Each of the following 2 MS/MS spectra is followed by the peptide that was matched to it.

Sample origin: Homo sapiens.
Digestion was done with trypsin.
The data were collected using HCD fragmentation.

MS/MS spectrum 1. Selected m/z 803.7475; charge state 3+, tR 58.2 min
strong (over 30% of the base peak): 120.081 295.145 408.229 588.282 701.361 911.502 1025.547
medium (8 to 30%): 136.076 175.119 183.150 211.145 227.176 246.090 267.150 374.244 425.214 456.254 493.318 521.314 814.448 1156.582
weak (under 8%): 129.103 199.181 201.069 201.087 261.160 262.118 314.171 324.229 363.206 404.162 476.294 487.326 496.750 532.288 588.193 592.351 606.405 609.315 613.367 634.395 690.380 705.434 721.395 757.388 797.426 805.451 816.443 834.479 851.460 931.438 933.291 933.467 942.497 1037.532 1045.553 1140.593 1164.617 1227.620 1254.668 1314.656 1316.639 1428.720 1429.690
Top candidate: FFLLLAEFNSAMNPIIYSYR
Confidence: near certain
Identified fragments:
y7: 911.502
y5: 701.361
b2: 295.145
y4: 588.282
y8: 1025.547
b3: 408.229
F immonium: 120.081
a2: 267.150
y9: 1156.582
b4: 521.314
y7++: 456.254
y6: 814.448
y3: 425.214
int. PI-CO: 183.150
int. PI: 211.145
y1: 175.119
int. FLL: 374.244
Y immonium: 136.076
int. MN: 246.090
int. LL: 227.176
a4: 493.318
b6: 705.434
int. LL-CO: 199.181
b10-H2O: 1164.617
int. FL: 261.160
y11: 1314.656
b5: 634.395
int. AE: 201.087
y10: 1227.620
int. LAE: 314.171
int. FN: 262.118
a5: 606.405
b7: 834.479
int. PII: 324.229
int. FLLL: 487.326
int. NSAM: 404.162
y6-NH3: 797.426

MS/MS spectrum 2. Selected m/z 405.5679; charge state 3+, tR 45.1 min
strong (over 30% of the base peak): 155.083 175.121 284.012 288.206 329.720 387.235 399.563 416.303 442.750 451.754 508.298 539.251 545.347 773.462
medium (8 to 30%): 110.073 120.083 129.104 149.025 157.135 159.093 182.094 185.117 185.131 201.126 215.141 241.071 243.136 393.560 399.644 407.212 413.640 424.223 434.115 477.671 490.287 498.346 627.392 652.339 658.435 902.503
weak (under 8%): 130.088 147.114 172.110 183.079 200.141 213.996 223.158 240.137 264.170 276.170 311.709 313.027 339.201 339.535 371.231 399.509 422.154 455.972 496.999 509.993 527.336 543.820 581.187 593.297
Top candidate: [Carbamyl]-LREDLERLK
Confidence: near certain
Identified fragments:
y4: 545.347
y7-H2O++: 442.750
y3: 416.303
y7++: 451.754
y6: 773.462
y5++: 329.720
y6++: 387.235
a1: 129.104
int. LE-CO: 215.141
y7: 902.503
y5: 658.435
int. LE: 243.136
y4-H2O: 527.336
y1-NH3: 130.088
y3-NH3++: 200.141
y1: 147.114
y4-H2O++: 264.170